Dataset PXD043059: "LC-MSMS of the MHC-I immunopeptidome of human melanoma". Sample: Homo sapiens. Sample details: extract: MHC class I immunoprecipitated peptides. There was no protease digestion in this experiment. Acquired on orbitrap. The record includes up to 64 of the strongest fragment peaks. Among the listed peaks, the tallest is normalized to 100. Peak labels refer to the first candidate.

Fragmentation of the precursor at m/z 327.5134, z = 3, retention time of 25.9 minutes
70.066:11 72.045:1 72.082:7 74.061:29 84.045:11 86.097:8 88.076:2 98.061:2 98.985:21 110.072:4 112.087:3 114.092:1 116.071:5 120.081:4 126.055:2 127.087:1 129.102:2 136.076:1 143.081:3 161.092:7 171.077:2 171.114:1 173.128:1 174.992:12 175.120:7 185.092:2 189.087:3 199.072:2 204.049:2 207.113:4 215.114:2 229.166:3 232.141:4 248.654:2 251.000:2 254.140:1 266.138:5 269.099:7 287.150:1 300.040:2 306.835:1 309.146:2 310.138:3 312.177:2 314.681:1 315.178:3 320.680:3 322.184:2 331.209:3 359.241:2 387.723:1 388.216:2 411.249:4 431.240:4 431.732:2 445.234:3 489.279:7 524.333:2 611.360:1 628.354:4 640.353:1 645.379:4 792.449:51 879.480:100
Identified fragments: 175.120 y1 +R, 232.141 y2 +G, 331.209 y3 +V, 489.279 y5 +GT, 645.379 y6 +R, 792.449 y7 +F, 879.480 y8 +S, 189.087 b2 +TS, 215.114 y2-NH3, 628.354 y6-NH3, 314.681 y6-NH3^2+, 387.723 y7-H2O^2+, 388.216 y7-NH3^2+, 431.240 y8-H2O^2+, 431.732 y8-NH3^2+, 171.077 b2-H2O, 266.138 b5-H2O^2+, 74.061 a1, 161.092 a2, 315.178 internal-RGT, 72.082 immonium V, 112.087 immonium R-NH3, 120.081 immonium F
Putative peptide: TSFRGTVGR
Posterior probability: 99%
Mods: none | Chemical formula: C41H69N15O13 | Monoisotopic mass: 979.5199 Da | Mass error: -1.6 ppm | Explained intensity: 64% | Bond coverage: 7 of 8 | Order taken from the database: G5-T6